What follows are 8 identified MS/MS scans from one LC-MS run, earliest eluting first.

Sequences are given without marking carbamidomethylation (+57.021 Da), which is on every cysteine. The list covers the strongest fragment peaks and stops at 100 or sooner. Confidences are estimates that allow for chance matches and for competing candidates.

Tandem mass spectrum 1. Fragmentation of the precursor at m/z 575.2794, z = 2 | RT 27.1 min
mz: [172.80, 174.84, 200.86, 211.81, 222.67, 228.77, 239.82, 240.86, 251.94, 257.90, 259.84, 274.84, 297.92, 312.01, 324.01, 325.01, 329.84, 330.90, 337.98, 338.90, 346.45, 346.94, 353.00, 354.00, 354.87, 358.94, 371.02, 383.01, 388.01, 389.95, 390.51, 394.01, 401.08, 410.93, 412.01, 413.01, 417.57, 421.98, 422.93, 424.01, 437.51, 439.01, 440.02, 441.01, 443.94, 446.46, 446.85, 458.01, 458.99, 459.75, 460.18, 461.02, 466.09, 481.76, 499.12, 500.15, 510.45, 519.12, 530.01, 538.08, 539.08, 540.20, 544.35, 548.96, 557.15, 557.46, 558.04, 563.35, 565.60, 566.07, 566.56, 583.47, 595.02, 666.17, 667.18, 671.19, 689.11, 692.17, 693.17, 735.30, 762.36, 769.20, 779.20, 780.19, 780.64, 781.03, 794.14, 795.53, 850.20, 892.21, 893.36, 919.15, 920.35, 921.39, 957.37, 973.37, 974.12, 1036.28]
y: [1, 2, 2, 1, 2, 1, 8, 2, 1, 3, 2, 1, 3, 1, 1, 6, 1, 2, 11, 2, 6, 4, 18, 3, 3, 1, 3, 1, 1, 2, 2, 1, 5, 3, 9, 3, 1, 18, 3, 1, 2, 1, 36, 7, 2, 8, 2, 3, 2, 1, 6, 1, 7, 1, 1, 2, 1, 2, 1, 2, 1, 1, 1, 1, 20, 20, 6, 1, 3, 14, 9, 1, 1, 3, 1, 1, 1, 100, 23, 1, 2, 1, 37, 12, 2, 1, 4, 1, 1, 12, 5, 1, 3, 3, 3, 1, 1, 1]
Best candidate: EQLSPEQYR
Conf.: 99%
Cleavages seen: 7 of 8
Matched peaks: y(1) 174.84, y(2) 337.98, y(3) 466.09, y(4) 2+ 297.92, y(5) 692.17, y(5) 2+ 346.45, y(6) 779.20, y(7) 892.21, b(2) 257.90, b(3) 371.02, b(4) 458.01, b(2)-H2O 239.82, b(3)-H2O 353.00, b(4)-H2O 440.02, b(6)-H2O 666.17, b(7)-H2O 794.14, b(8)-H2O 957.37, parent-H2O 2+ 566.07, y(5) 13C 693.17, y(6) 13C 780.19, y(7) 13C 893.36

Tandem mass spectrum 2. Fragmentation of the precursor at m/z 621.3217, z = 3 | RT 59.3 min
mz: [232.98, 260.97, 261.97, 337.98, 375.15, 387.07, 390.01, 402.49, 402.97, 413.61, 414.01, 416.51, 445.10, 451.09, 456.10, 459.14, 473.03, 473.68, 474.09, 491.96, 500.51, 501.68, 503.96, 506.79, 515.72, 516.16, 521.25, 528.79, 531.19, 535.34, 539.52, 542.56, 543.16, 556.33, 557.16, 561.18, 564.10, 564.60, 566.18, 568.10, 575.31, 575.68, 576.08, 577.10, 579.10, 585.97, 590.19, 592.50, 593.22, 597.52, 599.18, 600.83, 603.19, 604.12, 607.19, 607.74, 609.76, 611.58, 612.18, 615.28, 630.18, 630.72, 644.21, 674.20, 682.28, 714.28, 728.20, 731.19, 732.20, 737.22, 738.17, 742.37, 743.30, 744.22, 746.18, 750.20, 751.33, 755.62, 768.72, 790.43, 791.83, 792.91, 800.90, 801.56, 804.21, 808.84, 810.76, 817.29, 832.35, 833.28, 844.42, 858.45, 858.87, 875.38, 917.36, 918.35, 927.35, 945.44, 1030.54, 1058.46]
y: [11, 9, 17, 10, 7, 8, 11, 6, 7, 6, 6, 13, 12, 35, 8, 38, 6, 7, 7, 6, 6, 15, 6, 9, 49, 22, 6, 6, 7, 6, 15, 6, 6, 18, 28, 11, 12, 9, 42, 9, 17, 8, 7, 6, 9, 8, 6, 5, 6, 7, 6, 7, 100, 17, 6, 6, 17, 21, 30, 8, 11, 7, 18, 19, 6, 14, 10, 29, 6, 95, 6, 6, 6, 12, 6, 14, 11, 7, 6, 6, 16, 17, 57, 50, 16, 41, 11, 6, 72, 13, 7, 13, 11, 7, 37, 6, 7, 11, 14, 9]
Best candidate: RTESGICLITQPMIDK
Conf.: 99%
Cleavages seen: 12 of 15
Matched peaks: y(2) 261.97, y(3) 375.15, y(5) 603.19, y(6) 731.19, y(7) 832.35, y(8) 945.44, y(9) 1058.46, y(10) 2+ 609.76, b(3) 387.07, b(4) 474.09, b(5) 531.19, b(6) 644.21, b(7) 804.21, b(8) 917.36, b(8) 2+ 459.14, b(9) 1030.54, b(9) 2+ 515.72, b(10) 2+ 566.18, b(11) 2+ 630.18, b(13) 2+ 744.22, b(14) 2+ 800.90, b(15) 2+ 858.45, y(6)-NH3 714.28, y(8)-H2O 927.35, b(4)-H2O 456.10, b(9)-H2O 2+ 506.79, b(10)-H2O 2+ 557.16, b(14)-H2O 2+ 791.83, parent-H2O 3+ 615.28, y(5) 13C 604.12, y(6) 13C 732.20, y(7) 13C 833.28, b(8) 13C 918.35

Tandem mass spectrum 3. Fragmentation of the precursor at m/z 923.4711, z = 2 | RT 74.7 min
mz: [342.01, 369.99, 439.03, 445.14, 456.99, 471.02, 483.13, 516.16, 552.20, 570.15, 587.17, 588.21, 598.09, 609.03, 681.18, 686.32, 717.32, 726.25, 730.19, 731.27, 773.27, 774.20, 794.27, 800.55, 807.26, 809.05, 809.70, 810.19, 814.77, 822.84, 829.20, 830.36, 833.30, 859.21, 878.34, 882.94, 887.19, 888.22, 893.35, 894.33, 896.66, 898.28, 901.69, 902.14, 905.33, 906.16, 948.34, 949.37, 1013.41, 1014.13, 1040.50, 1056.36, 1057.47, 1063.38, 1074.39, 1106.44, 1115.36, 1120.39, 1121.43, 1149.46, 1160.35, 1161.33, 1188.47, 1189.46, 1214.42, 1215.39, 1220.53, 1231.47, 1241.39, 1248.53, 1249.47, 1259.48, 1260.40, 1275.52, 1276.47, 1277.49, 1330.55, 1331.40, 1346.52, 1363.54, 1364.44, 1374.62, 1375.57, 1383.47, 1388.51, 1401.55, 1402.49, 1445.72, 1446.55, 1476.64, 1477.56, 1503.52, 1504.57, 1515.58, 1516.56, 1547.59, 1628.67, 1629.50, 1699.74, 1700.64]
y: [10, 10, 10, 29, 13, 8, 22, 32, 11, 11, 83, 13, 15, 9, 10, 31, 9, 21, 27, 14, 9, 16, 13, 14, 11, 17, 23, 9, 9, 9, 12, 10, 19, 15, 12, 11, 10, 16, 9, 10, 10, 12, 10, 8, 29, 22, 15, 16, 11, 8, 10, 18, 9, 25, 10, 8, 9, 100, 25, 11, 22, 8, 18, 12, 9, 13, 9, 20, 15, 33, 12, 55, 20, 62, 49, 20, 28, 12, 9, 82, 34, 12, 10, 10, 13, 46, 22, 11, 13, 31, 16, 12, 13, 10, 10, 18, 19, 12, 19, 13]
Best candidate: GAVAALDQGDDFVAANIAK
Conf.: 99%
Cleavages seen: 15 of 18
Matched peaks: y(4) 445.14, y(5) 516.16, y(6) 587.17, y(7) 686.32, y(8) 833.30, y(9) 948.34, y(10) 1063.38, y(11) 1120.39, y(12) 1248.53, y(13) 1363.54, y(14) 1476.64, y(15) 1547.59, b(5) 369.99, b(6) 483.13, b(7) 598.09, b(8) 726.25, b(10) 898.28, b(11) 1013.41, b(12) 1160.35, b(13) 1259.48, b(14) 1330.55, b(15) 1401.55, b(16) 1515.58, b(17) 1628.67, b(18) 1699.74, y(13)-NH3 1346.52, b(13)-H2O 1241.39, b(15)-H2O 1383.47, a(5) 342.01, a(7) or y(6)-NH3 570.15, y(12)-NH3 or a(13) 1231.47, y(6) 13C 588.21, y(11) 13C 1121.43, b(12) 13C 1161.33, y(12) 13C 1249.47, b(13) 13C 1260.40, b(14) 13C 1331.40, y(13) 13C 1364.44, b(15) 13C 1402.49, y(14) 13C 1477.56, b(16) 13C 1516.56, b(17) 13C 1629.50, b(18) 13C 1700.64

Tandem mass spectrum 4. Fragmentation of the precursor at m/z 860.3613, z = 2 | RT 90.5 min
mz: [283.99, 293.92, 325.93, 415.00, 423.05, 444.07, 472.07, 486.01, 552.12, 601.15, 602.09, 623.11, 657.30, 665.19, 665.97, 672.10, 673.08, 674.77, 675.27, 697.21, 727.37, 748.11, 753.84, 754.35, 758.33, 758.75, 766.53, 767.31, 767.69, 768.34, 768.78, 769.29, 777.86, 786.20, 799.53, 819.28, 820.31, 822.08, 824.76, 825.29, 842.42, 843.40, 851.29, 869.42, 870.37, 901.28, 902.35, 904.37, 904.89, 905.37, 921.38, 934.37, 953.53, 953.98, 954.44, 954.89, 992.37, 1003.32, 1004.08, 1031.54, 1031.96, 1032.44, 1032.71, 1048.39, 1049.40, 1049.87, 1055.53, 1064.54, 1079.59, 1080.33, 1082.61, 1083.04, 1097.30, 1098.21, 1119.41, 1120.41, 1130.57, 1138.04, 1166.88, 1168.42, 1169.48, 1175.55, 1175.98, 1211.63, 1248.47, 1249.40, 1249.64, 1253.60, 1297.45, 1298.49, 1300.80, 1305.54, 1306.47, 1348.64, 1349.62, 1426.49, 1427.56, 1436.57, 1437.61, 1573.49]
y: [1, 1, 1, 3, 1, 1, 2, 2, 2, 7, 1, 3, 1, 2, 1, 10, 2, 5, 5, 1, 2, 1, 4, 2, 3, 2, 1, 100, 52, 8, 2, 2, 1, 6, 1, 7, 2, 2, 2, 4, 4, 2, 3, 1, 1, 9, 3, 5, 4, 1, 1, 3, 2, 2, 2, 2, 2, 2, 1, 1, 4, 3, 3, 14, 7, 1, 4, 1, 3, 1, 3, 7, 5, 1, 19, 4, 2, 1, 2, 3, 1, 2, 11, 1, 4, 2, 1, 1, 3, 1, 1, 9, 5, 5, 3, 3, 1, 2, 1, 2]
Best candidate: ADPMGEAFDYAEEFK
Conf.: 99%
Cleavages seen: 12 of 14
Matched peaks: y(4) 552.12, y(5) 623.11, y(6) 786.20, y(7) 901.28, y(8) 1048.39, y(9) 1119.41, y(10) 1248.47, y(11) 1305.54, y(13) 2+ 767.31, b(4) 415.00, b(6) 601.15, b(7) 672.10, b(8) 819.28, b(9) 934.37, b(10) 1097.30, b(11) 1168.42, b(12) 1297.45, b(13) 1426.49, b(14) 1573.49, parent-H2O 2+ 851.29, b(6) 13C 602.09, b(7) 13C 673.08, b(8) 13C 820.31, y(7) 13C 902.35, y(8) 13C 1049.40, b(10) 13C 1098.21, y(9) 13C 1120.41, b(11) 13C 1169.48, y(10) 13C 1249.40, b(12) 13C 1298.49, y(11) 13C 1306.47, b(13) 13C 1427.56

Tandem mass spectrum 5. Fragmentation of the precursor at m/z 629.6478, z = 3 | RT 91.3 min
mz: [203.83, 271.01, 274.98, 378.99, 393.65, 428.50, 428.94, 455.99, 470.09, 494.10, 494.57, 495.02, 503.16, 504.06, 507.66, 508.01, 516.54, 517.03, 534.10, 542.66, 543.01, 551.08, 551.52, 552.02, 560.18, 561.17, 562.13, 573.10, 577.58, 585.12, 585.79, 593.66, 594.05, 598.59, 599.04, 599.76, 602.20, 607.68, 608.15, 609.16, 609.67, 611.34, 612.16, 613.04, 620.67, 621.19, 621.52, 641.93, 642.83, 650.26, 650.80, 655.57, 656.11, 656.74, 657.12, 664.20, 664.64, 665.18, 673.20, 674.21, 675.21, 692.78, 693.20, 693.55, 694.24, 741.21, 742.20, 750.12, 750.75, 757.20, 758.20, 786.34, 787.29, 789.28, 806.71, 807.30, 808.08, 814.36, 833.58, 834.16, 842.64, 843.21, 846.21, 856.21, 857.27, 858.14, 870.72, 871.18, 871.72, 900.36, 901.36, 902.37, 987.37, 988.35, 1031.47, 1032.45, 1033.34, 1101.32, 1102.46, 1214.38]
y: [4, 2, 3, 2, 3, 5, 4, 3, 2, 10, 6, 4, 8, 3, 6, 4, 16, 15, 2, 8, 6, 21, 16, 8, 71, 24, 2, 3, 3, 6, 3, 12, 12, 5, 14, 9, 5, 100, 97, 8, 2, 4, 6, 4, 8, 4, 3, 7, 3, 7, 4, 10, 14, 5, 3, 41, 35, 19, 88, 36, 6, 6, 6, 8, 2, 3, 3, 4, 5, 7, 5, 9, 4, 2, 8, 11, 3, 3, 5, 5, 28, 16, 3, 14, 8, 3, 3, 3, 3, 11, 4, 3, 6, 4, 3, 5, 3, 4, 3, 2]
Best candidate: DRPGDSEVMNIIGDIAGK
Conf.: 99%
Cleavages seen: 9 of 17
Matched peaks: y(3) 274.98, y(5) 503.16, y(6) 560.18, y(7) 673.20, y(8) 786.34, y(9) 900.36, y(10) 1031.47, y(10) 2+ 516.54, b(7) 757.20, b(8) 856.21, b(9) 987.37, b(9) 2+ 494.10, b(10) 1101.32, b(10) 2+ 551.08, b(11) 1214.38, b(11) 2+ 607.68, b(12) 2+ 664.20, b(13) 2+ 692.78, b(15) 2+ 807.30, b(16) 2+ 842.64, y(5) 13C 504.06, y(6) 13C 561.17, y(7) 13C 674.21, y(8) 13C 787.29, b(8) 13C 857.27, y(9) 13C 901.36, b(9) 13C 988.35, b(10) 13C 1102.46

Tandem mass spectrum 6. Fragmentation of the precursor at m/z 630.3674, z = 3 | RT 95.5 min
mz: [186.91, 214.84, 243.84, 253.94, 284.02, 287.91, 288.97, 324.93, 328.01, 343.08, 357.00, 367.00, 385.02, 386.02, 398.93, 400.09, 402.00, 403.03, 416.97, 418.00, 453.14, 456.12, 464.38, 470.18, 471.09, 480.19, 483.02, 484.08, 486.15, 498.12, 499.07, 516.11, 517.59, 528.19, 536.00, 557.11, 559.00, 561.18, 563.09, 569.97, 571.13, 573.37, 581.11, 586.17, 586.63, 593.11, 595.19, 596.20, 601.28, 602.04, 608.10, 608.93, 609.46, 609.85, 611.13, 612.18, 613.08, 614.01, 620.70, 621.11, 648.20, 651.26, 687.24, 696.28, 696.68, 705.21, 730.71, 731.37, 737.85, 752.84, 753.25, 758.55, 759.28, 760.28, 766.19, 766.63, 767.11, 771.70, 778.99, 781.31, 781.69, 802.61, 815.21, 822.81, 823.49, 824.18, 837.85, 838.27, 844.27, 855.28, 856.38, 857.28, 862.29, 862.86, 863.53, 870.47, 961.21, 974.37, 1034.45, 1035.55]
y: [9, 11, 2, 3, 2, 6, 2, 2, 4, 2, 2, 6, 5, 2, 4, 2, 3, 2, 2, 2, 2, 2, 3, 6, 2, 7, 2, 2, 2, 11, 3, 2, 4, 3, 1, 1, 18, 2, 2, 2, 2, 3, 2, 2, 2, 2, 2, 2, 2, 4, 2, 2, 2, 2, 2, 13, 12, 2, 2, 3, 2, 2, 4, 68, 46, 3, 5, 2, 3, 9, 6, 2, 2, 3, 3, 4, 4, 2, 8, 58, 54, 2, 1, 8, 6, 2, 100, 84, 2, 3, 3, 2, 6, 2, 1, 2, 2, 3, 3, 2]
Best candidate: TLIGLPFIPHIPGDTVAK
Conf.: 90%
Cleavages seen: 8 of 17
Matched peaks: y(4) 418.00, y(7) 687.24, y(10) 1034.45, y(10) 2+ 517.59, y(13) 2+ 696.28, y(14) 2+ 752.84, y(15) 2+ 781.31, y(16) 2+ 837.85, y(16) 3+ 559.00, b(2) 214.84, b(3) 328.01, b(4) 385.02, b(5) 498.12, b(6) 595.19, b(8) 855.28, b(5)-H2O 480.19, a(2) 186.91, b(4) 13C 386.02, b(5) 13C 499.07, y(10) 13C 1035.55

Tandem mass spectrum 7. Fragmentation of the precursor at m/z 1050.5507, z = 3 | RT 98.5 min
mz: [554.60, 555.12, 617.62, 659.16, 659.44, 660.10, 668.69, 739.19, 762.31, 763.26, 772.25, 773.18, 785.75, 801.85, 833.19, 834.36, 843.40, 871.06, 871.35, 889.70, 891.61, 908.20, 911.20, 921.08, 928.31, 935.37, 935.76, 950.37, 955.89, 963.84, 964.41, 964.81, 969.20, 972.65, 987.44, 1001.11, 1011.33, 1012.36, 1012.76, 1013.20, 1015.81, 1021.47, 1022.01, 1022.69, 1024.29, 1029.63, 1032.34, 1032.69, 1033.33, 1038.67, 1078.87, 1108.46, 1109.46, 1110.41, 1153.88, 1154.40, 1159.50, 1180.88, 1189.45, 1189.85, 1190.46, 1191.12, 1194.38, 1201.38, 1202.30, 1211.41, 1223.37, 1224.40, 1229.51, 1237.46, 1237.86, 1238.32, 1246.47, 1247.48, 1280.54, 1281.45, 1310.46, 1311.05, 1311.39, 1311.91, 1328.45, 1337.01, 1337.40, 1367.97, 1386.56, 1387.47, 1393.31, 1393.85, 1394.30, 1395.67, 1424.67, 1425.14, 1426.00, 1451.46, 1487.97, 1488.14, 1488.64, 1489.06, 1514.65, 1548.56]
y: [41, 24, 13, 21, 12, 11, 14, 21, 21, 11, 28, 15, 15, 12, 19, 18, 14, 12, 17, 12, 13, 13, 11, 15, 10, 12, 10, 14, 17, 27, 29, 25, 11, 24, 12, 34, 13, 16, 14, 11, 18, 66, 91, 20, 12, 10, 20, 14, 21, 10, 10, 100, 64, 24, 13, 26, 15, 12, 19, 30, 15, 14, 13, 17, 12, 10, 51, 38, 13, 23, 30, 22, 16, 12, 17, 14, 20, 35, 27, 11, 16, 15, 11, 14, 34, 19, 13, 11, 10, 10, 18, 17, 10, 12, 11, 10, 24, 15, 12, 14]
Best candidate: GLGHNAVIAPYASLLASQYDPPAALENLQR
Conf.: 99%
Cleavages seen: 12 of 29
Matched peaks: y(5) 659.16, y(6) 772.25, y(7) 843.40, y(10) 1108.46, y(10) 2+ 554.60, y(11) 1223.37, y(12) 1386.56, y(13) 1514.65, y(26) 2+ 1393.31, b(8) 762.31, b(15) 2+ 739.19, b(19) 2+ 963.84, b(20) 2+ 1022.01, b(23) 2+ 1153.88, b(24) 2+ 1189.45, b(26) 2+ 1311.05, b(29) 2+ 1488.14, b(8) 13C 763.26, y(6) 13C 773.18, y(10) 13C 1109.46, y(11) 13C 1224.40, y(12) 13C 1387.47

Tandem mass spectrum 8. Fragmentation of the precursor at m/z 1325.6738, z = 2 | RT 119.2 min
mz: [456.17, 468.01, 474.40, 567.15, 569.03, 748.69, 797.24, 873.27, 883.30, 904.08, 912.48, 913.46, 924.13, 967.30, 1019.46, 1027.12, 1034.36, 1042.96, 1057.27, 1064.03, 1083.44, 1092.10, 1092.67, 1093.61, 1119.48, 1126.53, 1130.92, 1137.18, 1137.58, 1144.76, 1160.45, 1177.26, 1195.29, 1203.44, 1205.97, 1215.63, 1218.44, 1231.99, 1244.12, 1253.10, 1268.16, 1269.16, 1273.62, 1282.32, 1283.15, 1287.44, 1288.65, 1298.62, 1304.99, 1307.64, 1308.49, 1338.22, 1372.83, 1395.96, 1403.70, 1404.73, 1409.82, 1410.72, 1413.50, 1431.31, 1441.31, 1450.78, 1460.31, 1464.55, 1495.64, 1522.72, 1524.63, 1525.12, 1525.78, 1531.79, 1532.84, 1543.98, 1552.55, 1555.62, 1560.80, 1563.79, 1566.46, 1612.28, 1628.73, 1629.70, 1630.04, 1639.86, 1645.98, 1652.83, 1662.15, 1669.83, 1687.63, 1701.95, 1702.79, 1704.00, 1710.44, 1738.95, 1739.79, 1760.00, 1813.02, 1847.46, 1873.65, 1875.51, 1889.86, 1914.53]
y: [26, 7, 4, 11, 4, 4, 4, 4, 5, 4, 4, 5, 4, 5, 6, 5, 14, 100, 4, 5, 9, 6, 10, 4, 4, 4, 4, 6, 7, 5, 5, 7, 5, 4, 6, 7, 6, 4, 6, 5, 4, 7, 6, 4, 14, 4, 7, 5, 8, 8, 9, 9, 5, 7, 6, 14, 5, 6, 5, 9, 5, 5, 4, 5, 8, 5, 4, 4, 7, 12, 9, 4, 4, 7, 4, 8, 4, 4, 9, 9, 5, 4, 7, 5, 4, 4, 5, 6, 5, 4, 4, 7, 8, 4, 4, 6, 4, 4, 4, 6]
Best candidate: [Gln->pyro-Glu]-QGWLVPLDNLGANYDVDDLLPAIR
Conf.: 90%
Cleavages seen: 7 of 23
Matched peaks: y(4) 456.17, y(8) 912.48, y(10) 1126.53, y(12) 1403.70, y(14) 1531.79, y(19) 2+ 1042.96, b(5) 567.15, b(10) 1119.48, b(14) 1524.63, b(15) 1639.86, b(16) 1738.95, y(20)-H2O 2+ or y(20)-NH3 2+ 1083.44, y(14) 13C 1532.84, b(16) 13C 1739.79

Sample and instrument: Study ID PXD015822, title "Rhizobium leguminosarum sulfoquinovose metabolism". Sampled organism(s): Rhizobium cf. leguminosarum. Experimental condition: material: whole cell lysate; treatment: sulfoquinovose. Peptides were generated by digestion with trypsin. The mass spectrometer used was LTQ Orbitrap Elite, with CID as the fragmentation method. The fragment scans are low resolution (about ±0.5 m/z).